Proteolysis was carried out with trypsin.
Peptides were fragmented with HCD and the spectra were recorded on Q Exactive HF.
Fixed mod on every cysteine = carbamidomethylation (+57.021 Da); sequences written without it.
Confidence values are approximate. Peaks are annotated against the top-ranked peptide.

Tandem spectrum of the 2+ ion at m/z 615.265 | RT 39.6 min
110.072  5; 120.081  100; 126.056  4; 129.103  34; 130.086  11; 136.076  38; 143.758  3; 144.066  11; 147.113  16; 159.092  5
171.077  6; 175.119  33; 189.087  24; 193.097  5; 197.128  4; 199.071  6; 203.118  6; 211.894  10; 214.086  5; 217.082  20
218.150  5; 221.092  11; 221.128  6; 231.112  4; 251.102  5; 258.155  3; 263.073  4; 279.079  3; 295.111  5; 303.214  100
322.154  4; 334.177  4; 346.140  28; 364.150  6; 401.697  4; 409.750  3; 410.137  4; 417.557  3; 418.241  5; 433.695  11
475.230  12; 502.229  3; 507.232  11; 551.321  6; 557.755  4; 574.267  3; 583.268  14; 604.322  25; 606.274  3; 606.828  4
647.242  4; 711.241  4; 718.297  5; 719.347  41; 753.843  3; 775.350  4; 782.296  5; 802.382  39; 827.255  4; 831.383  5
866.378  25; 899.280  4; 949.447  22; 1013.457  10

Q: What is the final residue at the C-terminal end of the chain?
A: Arginine (R).

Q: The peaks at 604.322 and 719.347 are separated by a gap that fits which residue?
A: Subtraction gives 115.025, which matches the residue mass of aspartate (D) (115.027).

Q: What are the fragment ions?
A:
175.119	y1 +R
303.214	y2 +K
418.241	y3 +D
604.322	y4 +W
719.347	y5 +D
866.378	y6 +M(+15.99)
433.695	y6++
1013.457	y7 +F
507.232	y7++
557.755	y8++ +T
217.082	b2 +DT
364.150	b3 +F
802.382	y6-CH4SO
401.697	y6-CH4SO++
475.230	y7-CH4SO++
199.071	b2-H2O
346.140	b3-H2O
189.087	a2
583.268	precursor-CH4SO++
295.111	int FM(+15.99)
410.137	int FM(+15.99)D
120.081	imm. F
159.092	imm. W

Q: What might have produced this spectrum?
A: DTFM(+15.99)DWDKR, probability 0.99